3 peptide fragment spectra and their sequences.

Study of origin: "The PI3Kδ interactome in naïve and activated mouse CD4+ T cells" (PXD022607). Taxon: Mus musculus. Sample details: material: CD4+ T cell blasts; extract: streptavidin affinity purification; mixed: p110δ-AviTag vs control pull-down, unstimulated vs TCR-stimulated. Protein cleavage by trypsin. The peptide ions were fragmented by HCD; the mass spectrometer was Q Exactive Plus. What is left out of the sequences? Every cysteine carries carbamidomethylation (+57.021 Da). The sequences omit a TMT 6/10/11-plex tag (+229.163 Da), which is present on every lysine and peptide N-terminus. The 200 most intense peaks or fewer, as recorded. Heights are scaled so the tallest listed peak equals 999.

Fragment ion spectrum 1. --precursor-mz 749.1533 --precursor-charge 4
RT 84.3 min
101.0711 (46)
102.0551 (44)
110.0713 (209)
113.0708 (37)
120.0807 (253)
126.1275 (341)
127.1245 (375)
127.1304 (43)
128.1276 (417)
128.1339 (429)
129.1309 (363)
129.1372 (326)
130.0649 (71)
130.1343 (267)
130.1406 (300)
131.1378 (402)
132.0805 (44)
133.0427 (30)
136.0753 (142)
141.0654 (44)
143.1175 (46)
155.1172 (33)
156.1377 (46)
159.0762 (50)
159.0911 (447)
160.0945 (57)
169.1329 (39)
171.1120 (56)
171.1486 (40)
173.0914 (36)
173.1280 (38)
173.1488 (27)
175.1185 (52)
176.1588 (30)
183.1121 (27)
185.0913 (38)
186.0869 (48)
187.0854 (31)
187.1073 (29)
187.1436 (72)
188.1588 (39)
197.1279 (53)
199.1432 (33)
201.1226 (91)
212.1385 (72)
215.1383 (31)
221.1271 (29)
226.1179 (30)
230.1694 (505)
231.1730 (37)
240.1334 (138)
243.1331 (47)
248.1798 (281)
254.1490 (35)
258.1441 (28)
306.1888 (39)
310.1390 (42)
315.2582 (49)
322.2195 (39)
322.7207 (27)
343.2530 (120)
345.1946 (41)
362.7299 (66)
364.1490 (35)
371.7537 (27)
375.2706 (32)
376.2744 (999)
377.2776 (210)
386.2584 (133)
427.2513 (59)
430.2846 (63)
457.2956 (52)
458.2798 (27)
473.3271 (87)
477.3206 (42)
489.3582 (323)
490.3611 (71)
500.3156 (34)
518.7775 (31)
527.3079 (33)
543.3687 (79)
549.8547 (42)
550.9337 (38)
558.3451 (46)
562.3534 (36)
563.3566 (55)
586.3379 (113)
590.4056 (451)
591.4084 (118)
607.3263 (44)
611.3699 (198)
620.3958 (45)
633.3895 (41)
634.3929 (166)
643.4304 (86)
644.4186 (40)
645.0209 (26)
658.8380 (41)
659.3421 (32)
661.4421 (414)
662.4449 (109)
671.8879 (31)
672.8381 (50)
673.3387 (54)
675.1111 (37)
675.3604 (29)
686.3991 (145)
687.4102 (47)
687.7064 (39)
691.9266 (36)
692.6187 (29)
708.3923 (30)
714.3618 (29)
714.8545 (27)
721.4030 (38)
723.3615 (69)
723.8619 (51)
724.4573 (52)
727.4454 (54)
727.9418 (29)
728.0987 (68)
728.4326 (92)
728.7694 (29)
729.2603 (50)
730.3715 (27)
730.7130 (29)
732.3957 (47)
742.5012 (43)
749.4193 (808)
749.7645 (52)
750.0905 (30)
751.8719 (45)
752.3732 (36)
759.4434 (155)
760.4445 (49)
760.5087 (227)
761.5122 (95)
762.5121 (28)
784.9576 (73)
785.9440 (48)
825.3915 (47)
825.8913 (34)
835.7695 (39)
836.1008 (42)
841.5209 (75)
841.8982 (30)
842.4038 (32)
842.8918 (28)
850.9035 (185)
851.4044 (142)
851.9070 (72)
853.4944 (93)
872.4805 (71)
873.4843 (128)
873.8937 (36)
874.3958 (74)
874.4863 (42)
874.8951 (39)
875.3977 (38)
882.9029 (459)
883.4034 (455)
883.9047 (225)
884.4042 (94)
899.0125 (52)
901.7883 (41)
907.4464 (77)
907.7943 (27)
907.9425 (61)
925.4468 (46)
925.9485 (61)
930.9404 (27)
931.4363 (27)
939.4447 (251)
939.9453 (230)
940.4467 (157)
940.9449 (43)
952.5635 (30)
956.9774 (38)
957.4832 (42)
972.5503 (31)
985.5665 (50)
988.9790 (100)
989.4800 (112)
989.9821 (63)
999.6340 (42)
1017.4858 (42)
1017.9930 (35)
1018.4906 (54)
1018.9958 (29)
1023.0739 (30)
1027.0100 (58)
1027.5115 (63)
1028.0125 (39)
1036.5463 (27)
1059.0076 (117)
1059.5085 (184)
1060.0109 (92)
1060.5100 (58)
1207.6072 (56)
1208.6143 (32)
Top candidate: LSITDNYGNHTGM(ox)DLVGTVVATIK (firm, 99%)
Explained intensity: 64%; Bonds covered: 21 of 23
Peak identities: 376.2744 y1, 489.3582 y2, 590.4056 y3, 661.4421 y4, 760.5087 y5, 343.2530 b1, 430.2846 b2, 543.3687 b3, 644.4186 b4, 759.4434 b5, 873.4843 b6, 1036.5463 b7, 1207.6072 b9, 672.8381 b10++, 723.3615 b11++, 751.8719 b12++, 825.3915 b13++, 882.9029 b14++, 939.4447 b15++, 988.9790 b16++, 1017.4858 b17++, 643.4304 y4-H2O, 322.2195 y4-H2O++, 742.5012 y5-H2O, 371.7537 y5-H2O++, 999.6340 y8-H2O, 549.8547 y9-H2O++, 714.3618 b11-H2O++, 714.8545 b11-NH3++, 873.8937 b14-H2O++, 874.3958 b14-NH3++, 930.9404 b15-NH3++, 1059.0076 b18-H2O++, 1059.5085 b18-NH3++, 315.2582 a1, 141.0654 internal TG-H2O, 143.1175 internal VA-CO, 159.0762 internal TG, 171.1120 internal VA, 171.1486 internal VV-CO, 173.0914 internal AT, 173.1280 internal SI-CO, 183.1121 internal SI-H2O, 187.1436 internal IT-CO, 197.1279 internal IT-H2O, 199.1432 internal VV, 201.1226 internal SI, 215.1383 internal IT, 240.1334 internal VGT-H2O, 258.1441 internal VGT, 110.0713 imm(H), 136.0753 imm(Y), 230.1694 tag ion, 126.1275 tag reporter, 127.1245 tag reporter, 127.1304 tag reporter, 128.1276 tag reporter, 128.1339 tag reporter, 129.1309 tag reporter, 129.1372 tag reporter, 130.1343 tag reporter, 130.1406 tag reporter, 131.1378 tag reporter, 231.1730 tag ion 13C, 322.7207 y4-H2O++ 13C, 377.2776 y1 13C, 490.3611 y2 13C, 591.4084 y3 13C, 662.4449 y4 13C, 673.3387 b10++ 13C, 723.8619 b11++ 13C, 752.3732 b12++ 13C, 760.4445 b5 13C, 761.5122 y5 13C, 762.5121 y5 13C2, 825.8913 b13++ 13C, 874.4863 b6 13C, 874.8951 b14-NH3++ 13C, 875.3977 b14-NH3++ 13C2, 883.4034 b14++ 13C, 883.9047 b14++ 13C2, 884.4042 b14++ 13C3, 931.4363 b15-NH3++ 13C, 939.9453 b15++ 13C, 940.4467 b15++ 13C2, 940.9449 b15++ 13C3, 989.4800 b16++ 13C, 989.9821 b16++ 13C2, 1017.9930 b17++ 13C, 1018.4906 b17++ 13C2, 1018.9958 b17++ 13C3, 1060.0109 b18-NH3++ 13C, 1060.5100 b18-NH3++ 13C2, 1208.6143 b9 13C

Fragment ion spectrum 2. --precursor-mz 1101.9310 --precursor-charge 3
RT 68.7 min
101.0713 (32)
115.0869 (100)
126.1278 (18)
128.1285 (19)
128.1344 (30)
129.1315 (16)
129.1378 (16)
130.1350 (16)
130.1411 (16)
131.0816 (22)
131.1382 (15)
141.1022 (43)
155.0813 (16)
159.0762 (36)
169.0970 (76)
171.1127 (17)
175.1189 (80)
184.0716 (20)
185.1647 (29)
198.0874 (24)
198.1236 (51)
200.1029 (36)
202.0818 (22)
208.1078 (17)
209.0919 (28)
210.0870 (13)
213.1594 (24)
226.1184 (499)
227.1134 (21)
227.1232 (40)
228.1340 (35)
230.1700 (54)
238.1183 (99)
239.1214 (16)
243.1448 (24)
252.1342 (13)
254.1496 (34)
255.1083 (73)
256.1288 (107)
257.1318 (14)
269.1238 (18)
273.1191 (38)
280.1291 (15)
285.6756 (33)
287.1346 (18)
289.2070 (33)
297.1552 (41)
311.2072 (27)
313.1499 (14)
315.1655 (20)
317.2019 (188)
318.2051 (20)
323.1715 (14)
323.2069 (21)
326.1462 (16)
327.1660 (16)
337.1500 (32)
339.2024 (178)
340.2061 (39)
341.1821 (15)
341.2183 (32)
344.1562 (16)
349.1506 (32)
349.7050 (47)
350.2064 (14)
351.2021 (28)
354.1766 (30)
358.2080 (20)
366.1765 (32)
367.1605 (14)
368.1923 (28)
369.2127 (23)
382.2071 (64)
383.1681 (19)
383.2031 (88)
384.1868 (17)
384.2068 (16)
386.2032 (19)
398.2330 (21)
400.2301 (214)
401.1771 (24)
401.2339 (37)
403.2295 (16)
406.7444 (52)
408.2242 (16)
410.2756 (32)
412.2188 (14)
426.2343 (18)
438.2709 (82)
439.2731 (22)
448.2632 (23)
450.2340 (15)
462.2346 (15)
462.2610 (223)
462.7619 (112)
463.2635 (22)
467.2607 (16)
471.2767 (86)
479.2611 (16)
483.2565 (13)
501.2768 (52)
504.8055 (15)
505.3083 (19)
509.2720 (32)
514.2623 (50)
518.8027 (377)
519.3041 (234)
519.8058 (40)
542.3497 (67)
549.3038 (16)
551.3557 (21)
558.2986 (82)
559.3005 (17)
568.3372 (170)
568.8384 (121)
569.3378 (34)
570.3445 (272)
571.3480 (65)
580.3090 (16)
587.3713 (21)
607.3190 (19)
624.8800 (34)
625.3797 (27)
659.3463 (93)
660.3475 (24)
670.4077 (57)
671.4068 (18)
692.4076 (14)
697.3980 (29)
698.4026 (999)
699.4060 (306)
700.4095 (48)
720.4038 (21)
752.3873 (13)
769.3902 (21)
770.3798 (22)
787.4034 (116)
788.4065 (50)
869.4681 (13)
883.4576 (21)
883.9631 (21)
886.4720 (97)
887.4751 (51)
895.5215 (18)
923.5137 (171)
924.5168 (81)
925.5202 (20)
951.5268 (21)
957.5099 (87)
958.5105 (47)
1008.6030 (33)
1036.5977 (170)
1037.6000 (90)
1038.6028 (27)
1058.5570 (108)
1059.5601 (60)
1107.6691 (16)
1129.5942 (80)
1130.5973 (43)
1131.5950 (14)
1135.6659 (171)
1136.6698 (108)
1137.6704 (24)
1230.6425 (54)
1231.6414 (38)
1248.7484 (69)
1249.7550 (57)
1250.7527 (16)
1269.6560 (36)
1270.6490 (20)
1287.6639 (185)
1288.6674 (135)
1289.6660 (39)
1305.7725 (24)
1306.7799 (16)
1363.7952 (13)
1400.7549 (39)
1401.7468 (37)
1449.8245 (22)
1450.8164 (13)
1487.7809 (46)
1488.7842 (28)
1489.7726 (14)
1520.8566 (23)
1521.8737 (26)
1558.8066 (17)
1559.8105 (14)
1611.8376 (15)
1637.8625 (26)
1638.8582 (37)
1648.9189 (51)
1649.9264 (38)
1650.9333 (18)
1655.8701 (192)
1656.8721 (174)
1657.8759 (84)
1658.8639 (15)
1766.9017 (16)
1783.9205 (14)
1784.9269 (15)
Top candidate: SPGVQPQLVLGGSAQPASLGTATAVQTGTPQR (firm, 99%)
Explained intensity: 76%; Bonds covered: 27 of 31
Peak identities: 175.1189 y1, 400.2301 y3, 501.2768 y4, 558.2986 y5, 659.3463 y6, 787.4034 y7, 886.4720 y8, 957.5099 y9, 479.2611 y9++, 1058.5570 y10, 1129.5942 y11, 1230.6425 y12, 1287.6639 y13, 1400.7549 y14, 1487.7809 y15, 1558.8066 y16, 1655.8701 y17, 1783.9205 y18, 317.2019 b1, 471.2767 b3, 570.3445 b4, 698.4026 b5, 923.5137 b7, 1036.5977 b8, 1135.6659 b9, 1248.7484 b10, 1305.7725 b11, 1449.8245 b13, 1520.8566 b14, 1648.9189 b15, 383.2031 y3-NH3, 769.3902 y7-H2O, 770.3798 y7-NH3, 1269.6560 y13-H2O, 1637.8625 y17-H2O, 1766.9017 y18-NH3, 883.4576 y18-H2O++, 289.2070 a1, 542.3497 a4, 670.4077 a5, 895.5215 a7, 1008.6030 a8, 1107.6691 a9, 131.0816 internal SA-CO, 141.1022 internal PA-CO, 155.0813 internal PG, 159.0762 internal SA, 169.0970 internal PA, 171.1127 internal LG, 184.0716 internal GGS-H2O, 185.1647 internal LV-CO, 198.1236 internal QP-CO, 200.1029 internal AQ, 202.0818 internal GGS, 213.1594 internal LV, 226.1184 internal QP, 228.1340 internal VQ, 238.1183 internal PAS-H2O, 254.1496 internal PGV, 256.1288 internal PAS, 269.1238 internal SAQ-H2O, 273.1191 internal GGSA, 287.1346 internal SAQ, 297.1552 internal AQP, 315.1655 internal LGGS, 327.1660 internal TPQ, 339.2024 internal PQL, 341.2183 internal QLV, 344.1562 internal GSAQ, 354.1766 internal QPQ, 368.1923 internal AQPA, 369.2127 internal PASL, 382.2071 internal PGVQ, 384.1868 internal SAQP, 386.2032 internal VQTG, 426.2343 internal PASLG, 438.2709 internal PQLV, 467.2607 internal QPQL, 551.3557 internal PQLVL, 607.3190 internal PGVQPQ, 101.0713 imm(Q), 230.1700 tag ion, 126.1278 tag reporter, 128.1285 tag reporter, 128.1344 tag reporter, 129.1315 tag reporter, 129.1378 tag reporter, 130.1350 tag reporter, 130.1411 tag reporter, 131.1382 tag reporter, 227.1232 internal QP 13C, 239.1214 internal PAS-H2O 13C, 257.1318 internal PAS 13C, 318.2051 b1 13C, 340.2061 internal PQL 13C, 384.2068 y3-NH3 13C, 401.2339 y3 13C, 439.2731 internal PQLV 13C, 559.3005 y5 13C, 571.3480 b4 13C, 660.3475 y6 13C, 671.4068 a5 13C, 699.4060 b5 13C, 700.4095 b5 13C2, 788.4065 y7 13C, 883.9631 y18-H2O++ 13C, 887.4751 y8 13C, 924.5168 b7 13C, 925.5202 b7 13C2, 958.5105 y9 13C, 1037.6000 b8 13C, 1038.6028 b8 13C2, 1059.5601 y10 13C, 1130.5973 y11 13C, 1131.5950 y11 13C2, 1136.6698 b9 13C, 1137.6704 b9 13C2, 1231.6414 y12 13C, 1249.7550 b10 13C, 1250.7527 b10 13C2, 1270.6490 y13-H2O 13C, 1288.6674 y13 13C, 1289.6660 y13 13C2, 1306.7799 b11 13C, 1401.7468 y14 13C, 1450.8164 b13 13C, 1488.7842 y15 13C, 1559.8105 y16 13C, 1638.8582 y17-H2O 13C, 1649.9264 b15 13C, 1650.9333 b15 13C2, 1656.8721 y17 13C, 1657.8759 y17 13C2, 1784.9269 y18 13C

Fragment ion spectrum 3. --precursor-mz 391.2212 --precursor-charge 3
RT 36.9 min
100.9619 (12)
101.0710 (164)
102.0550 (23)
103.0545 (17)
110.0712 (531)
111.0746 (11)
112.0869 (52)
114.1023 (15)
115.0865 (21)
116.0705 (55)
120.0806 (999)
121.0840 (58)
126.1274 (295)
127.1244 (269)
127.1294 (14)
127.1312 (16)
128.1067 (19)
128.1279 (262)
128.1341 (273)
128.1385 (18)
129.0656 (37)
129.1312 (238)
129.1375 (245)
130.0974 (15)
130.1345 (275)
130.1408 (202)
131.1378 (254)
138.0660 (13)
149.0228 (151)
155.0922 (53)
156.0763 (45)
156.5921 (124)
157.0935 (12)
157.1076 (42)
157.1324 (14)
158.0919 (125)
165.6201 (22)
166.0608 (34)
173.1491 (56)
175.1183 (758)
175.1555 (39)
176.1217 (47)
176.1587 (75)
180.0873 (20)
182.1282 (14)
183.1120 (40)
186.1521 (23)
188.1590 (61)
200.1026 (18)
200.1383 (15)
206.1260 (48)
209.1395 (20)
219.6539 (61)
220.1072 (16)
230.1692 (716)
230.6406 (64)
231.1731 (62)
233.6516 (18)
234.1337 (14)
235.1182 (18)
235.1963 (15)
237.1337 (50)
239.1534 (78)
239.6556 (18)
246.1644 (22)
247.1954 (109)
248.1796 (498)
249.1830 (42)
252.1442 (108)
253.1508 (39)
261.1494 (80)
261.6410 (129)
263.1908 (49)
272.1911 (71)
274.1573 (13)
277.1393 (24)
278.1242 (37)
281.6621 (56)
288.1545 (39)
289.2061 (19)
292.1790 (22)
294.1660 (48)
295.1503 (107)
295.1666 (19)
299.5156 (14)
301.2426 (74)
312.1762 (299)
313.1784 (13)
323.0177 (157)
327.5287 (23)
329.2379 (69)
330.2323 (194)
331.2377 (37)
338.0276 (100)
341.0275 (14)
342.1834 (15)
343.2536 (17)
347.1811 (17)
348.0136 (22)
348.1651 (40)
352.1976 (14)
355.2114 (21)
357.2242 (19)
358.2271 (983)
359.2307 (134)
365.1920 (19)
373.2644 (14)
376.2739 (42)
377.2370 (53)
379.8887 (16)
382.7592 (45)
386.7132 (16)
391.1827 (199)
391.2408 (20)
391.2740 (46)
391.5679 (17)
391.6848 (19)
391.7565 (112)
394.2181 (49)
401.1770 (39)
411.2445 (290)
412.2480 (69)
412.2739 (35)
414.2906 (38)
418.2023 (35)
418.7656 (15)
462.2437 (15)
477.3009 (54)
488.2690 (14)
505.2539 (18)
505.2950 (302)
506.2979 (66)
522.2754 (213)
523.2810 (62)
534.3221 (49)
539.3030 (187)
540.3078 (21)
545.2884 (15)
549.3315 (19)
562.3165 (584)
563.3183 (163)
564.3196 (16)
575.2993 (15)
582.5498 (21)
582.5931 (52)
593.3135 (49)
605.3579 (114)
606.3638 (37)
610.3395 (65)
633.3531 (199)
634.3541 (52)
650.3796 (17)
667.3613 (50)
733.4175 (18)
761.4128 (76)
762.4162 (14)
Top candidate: QFGAQVHR (firm, 99%)
Explained intensity: 74%; Bonds covered: 7 of 7
Peak identities: 175.1183 y1, 312.1762 y2, 156.5921 y2++, 411.2445 y3, 206.1260 y3++, 539.3030 y4, 610.3395 y5, 667.3613 y6, 358.2271 b1, 505.2950 b2, 562.3165 b3, 633.3531 b4, 761.4128 b5, 157.1076 y1-H2O, 158.0919 y1-NH3, 294.1660 y2-H2O, 295.1503 y2-NH3, 394.2181 y3-NH3, 522.2754 y4-NH3, 261.6410 y4-NH3++, 593.3135 y5-NH3, 488.2690 b2-NH3, 545.2884 b3-NH3, 330.2323 a1, 477.3009 a2, 534.3221 a3, 605.3579 a4, 733.4175 a5, 129.0656 internal GA, 200.1026 internal AQ, 209.1395 internal VH-CO, 237.1337 internal VH, 365.1920 internal QVH, 101.0710 imm(Q), 110.0712 imm(H), 112.0869 imm(R-NH3), 120.0806 imm(F), 230.1692 tag ion, 126.1274 tag reporter, 127.1244 tag reporter, 127.1294 tag reporter, 127.1312 tag reporter, 128.1279 tag reporter, 128.1341 tag reporter, 128.1385 tag reporter, 129.1312 tag reporter, 129.1375 tag reporter, 130.1345 tag reporter, 130.1408 tag reporter, 131.1378 tag reporter, 111.0746 imm(H) 13C, 121.0840 imm(F) 13C, 157.0935 y2++ 13C, 176.1217 y1 13C, 231.1731 tag ion 13C, 295.1666 y2-H2O 13C, 313.1784 y2 13C, 331.2377 a1 13C, 359.2307 b1 13C, 412.2480 y3 13C, 506.2979 b2 13C, 523.2810 y4-NH3 13C, 540.3078 y4 13C, 563.3183 b3 13C, 564.3196 b3 13C2, 606.3638 a4 13C, 634.3541 b4 13C, 762.4162 b5 13C